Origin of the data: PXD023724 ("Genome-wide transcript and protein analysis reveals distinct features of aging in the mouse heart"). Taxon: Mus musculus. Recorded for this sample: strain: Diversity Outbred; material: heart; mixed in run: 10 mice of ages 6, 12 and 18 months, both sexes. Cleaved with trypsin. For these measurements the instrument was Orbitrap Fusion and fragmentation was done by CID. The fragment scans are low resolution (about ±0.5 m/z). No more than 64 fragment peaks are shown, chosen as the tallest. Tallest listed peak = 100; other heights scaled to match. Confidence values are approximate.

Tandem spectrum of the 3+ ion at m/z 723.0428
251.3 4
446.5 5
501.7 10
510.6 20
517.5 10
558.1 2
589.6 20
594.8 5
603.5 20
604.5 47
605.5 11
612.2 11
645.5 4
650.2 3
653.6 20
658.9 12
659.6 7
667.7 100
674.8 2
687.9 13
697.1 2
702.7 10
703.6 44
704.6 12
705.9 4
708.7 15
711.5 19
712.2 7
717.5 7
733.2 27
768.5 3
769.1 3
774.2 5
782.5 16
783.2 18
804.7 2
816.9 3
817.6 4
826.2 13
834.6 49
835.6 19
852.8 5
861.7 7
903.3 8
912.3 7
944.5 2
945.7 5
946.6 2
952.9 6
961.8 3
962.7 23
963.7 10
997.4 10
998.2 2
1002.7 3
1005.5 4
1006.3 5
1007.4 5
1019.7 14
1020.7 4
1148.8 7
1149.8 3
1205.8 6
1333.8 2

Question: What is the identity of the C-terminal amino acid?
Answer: Arginine (R).

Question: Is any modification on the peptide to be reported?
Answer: Yes, specifically a TMT 6/10/11-plex tag on the N-terminus.

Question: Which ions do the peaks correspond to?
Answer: y4 = 446.5 | y5 = 517.5 | y6 = 604.5 | y8 = 834.6 | y9 = 962.7 | y10 = 1148.8 | b2^2+ = 251.3 | b5 = 804.7 | b7 = 1019.7 | b7^2+ = 510.6 | b8 = 1205.8 | b8^2+ = 603.5 | b9 = 1333.8 | b9^2+ = 667.7 | b11^2+ = 782.5 | b12^2+ = 826.2 | b13^2+ = 861.7 | b14^2+ = 912.3 | b15^2+ = 961.8 | b16^2+ = 997.4 | y9-17 = 945.7 | b7-17 = 1002.7 | y7 or b4 = 703.6 | y13^2+ or b10^2+ = 733.2 | y6 isotope = 605.5 | y8 isotope = 835.6 | y9-17 isotope = 946.6 | y9 isotope = 963.7 | b7 isotope = 1020.7 | y10 isotope = 1149.8

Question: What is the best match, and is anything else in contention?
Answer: [+229.1629]-RDTTTTNWQMVSATVAR [99%]

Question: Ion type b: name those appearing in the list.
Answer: b2, b5, b7, b8, b9, b11, b12, b13, b14, b15 and b16.